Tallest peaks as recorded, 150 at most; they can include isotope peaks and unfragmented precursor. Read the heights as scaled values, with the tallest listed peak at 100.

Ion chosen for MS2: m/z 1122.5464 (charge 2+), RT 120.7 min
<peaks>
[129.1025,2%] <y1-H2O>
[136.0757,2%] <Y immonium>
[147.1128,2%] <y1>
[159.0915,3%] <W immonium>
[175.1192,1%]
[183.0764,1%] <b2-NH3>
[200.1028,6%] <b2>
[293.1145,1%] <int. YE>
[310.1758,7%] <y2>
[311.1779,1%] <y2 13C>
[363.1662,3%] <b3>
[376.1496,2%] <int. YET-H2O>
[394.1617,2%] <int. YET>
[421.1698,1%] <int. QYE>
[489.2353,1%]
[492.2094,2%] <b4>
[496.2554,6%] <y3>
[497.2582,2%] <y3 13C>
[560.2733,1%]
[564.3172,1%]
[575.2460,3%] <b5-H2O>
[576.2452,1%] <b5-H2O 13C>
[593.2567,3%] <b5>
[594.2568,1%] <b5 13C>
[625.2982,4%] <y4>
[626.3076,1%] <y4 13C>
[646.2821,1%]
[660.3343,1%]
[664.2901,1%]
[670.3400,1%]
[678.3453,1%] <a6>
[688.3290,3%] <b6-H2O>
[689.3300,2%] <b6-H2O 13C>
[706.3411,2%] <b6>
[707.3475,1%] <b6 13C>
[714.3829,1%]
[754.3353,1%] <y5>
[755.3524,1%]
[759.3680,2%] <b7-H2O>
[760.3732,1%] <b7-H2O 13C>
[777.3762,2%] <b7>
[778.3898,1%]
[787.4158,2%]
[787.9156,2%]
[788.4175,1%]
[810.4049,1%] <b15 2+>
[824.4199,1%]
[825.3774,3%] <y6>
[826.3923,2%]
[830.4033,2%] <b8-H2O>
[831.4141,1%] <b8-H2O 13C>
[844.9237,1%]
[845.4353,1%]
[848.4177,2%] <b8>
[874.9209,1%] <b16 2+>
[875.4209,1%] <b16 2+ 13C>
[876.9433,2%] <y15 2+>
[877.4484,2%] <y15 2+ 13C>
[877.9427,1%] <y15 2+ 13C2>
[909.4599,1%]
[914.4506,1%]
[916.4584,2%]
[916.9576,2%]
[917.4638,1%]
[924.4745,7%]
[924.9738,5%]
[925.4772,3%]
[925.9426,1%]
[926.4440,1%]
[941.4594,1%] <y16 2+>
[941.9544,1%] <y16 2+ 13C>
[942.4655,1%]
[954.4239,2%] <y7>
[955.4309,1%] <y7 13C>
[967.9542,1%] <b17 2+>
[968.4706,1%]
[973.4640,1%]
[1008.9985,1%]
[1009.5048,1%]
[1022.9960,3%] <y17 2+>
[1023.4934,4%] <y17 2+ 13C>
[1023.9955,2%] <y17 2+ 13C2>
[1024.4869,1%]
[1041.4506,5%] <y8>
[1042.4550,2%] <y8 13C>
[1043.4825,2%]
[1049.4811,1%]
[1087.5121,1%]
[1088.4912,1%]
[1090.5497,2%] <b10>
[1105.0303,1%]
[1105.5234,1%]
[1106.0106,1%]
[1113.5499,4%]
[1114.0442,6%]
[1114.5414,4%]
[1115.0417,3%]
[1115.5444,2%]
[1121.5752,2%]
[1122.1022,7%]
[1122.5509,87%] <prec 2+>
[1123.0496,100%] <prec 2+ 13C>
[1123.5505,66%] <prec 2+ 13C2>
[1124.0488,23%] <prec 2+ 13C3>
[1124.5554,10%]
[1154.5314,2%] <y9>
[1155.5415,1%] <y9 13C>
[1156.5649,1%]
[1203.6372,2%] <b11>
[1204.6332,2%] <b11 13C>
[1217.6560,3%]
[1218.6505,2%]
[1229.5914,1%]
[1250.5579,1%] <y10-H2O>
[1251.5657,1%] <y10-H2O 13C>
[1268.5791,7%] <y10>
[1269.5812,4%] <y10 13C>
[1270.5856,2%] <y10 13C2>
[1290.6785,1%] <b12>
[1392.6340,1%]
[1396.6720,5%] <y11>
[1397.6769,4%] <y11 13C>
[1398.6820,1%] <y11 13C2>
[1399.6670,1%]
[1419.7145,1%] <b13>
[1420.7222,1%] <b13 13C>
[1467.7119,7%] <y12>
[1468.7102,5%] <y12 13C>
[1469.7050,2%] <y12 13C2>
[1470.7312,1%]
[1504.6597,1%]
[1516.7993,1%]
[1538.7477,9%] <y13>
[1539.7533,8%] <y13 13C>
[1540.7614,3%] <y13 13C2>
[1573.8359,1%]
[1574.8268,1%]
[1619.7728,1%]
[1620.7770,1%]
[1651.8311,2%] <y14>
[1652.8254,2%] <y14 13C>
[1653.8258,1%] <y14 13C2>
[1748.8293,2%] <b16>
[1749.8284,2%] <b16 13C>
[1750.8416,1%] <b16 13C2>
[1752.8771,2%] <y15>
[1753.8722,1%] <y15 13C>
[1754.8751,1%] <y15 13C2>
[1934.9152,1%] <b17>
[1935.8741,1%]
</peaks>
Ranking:
#1 AQYETIAAKNISEAEEWYK [99%]
Mods: none; Elemental formula: C101H150N24O34; Mass error: +1.6 ppm; Bond coverage: 17 of 18; Species: Homo sapiens; Residues the ladder does not order: A1-Q2

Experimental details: organism=Homo sapiens. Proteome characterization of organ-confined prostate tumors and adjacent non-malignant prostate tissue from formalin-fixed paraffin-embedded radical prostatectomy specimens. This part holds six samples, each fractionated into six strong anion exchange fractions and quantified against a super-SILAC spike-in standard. Experimental condition: material: prostate tissue, FFPE radical prostatectomy; extract: whole cell protein extract, FASP digest; method: super-SILAC spike-in, SAX fractionation, Q Exactive. Digestion protease: trypsin. Fragmentation: HCD.